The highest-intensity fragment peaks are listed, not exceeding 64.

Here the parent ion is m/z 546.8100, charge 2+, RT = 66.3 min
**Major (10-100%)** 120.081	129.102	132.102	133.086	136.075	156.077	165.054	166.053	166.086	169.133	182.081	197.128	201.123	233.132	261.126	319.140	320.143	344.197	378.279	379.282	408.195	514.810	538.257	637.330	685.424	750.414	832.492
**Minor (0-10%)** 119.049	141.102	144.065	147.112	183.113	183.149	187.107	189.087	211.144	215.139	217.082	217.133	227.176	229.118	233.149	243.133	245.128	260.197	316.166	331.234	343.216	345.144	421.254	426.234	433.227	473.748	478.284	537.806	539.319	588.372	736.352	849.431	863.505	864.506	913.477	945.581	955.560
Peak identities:
y1	147.112
y2	260.197
y3	331.234
y6	588.372
y7	685.424
y7^2	343.216
y8	832.492
y9	945.581
b2	261.126
b3	408.195
y1-18	129.102
b2-64	197.128
b3-64	344.197
a2	233.132
precursor-64^2	514.810
precursor-18^2	537.806
internal PGSIA	426.234
internal PGSIAL	539.319
F immonium	120.081
Putative IDs:
* M(ox)LFPGSIALK 0.99
Modified residues: oxidation on M1
Calculated mass: 1091.6049 Da
Error: +0.5 ppm
Backbone bonds with an ion: 7 of 9
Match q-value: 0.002
Order taken from the database: G5-I7
Looks chimeric with: DTLAHVLYY (2+), giving y1 182.081, b2 217.082, y2 345.144, b5 538.257, b6 637.330, b7 750.414, b8 913.477

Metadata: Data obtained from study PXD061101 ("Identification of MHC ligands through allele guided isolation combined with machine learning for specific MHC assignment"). Origin (species): Homo sapiens. Conditions of this sample: strain: LP-1; material: cell line MHC class I immunopeptides; extract: sequential acetonitrile elution (mix). The samples were not digested with a protease. Instrument: Q Exactive; fragmentation: HCD.